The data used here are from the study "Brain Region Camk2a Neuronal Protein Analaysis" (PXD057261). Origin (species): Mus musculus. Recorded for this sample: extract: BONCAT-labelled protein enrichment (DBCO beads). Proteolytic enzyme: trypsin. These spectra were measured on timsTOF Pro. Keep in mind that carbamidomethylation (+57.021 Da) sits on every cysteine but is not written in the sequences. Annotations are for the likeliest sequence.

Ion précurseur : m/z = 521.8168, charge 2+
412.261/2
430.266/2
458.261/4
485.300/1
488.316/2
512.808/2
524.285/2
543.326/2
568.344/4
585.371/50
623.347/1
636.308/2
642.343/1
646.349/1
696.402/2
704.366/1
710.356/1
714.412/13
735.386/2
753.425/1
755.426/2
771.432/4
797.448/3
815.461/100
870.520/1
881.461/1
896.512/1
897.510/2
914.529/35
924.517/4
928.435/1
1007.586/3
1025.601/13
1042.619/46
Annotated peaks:
815.461 → y7
585.371 → y5
1042.619 → p
914.529 → y8
714.412 → y6
568.344 → y5-NH3
458.261 → b4
797.448 → y7-H2O
512.808 → p-H2O 2+
897.510 → y8-NH3
430.266 → a4
755.426 → b7
488.316 → y4
696.402 → y6-H2O
642.343 → b6
896.512 → y8-H2O
Proposed sequence: KVTEPSILR
Conf.: 99%
Share of listed intensity explained: 86% | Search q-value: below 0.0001 | Protein's organism: Mus musculus